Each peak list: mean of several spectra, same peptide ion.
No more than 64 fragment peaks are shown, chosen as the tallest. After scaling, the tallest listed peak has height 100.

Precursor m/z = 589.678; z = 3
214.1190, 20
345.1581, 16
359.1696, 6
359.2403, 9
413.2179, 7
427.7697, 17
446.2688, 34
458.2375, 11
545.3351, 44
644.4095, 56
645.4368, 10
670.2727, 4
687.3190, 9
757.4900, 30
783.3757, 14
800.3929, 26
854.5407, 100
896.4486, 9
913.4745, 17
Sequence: VNMILDNLPLVVSIAR [firm, 99%]
Mods: none | Chemical formula: C79H139N21O22S | Residues the ladder does not order: V1-N2, L5-N7, I14-R16
Fragment ions:
214.1190, 20 "b2"
345.1581, 16 "b3"
359.1696, 6 "NMI internal"
359.2403, 9 "y3"
413.2179, 7 "unassigned"
427.7697, 17 "y8++"
446.2688, 34 "y4"
458.2375, 11 "b4"
545.3351, 44 "y5"
644.4095, 56 "y6"
645.4368, 10 "unassigned"
670.2727, 4 "unassigned"
687.3190, 9 "unassigned"
757.4900, 30 "y7"
783.3757, 14 "b7-NH3"
800.3929, 26 "b7"
854.5407, 100 "y8"
896.4486, 9 "b8-NH3"
913.4745, 17 "b8"

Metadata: Derived from Zea mays. Fragmentation mode: CID.